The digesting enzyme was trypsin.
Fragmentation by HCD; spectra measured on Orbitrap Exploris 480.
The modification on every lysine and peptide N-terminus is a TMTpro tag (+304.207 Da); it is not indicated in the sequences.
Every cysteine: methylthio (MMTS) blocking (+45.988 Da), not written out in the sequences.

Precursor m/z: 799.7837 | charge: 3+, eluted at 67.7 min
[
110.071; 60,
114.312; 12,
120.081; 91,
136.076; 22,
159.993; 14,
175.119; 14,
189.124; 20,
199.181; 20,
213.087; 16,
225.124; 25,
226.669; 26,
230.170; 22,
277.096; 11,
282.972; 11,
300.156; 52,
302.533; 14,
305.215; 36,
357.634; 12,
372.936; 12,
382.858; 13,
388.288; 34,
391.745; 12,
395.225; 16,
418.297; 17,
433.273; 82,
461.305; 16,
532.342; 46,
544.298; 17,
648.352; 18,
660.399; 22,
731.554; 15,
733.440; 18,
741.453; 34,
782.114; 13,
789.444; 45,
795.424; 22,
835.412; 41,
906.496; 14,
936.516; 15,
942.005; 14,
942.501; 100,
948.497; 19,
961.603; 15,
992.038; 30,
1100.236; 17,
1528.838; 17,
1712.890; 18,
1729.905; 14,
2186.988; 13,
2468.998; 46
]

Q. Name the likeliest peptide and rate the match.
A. QVQEFLKDGDDVIIIG
ID confidence: secure

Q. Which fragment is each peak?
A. b11++ at 942.501; immonium F at 120.081; b1 at 433.273; b2 at 532.342; b4 at 789.444; whole tag at 305.215; b7++ at 741.453; b12++ at 992.038; b3 at 660.399; y2 at 189.124; b5 at 936.516

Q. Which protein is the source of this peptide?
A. Protein disulfide-isomerase A4 (PDIA4, P13667), residues 295 to 310.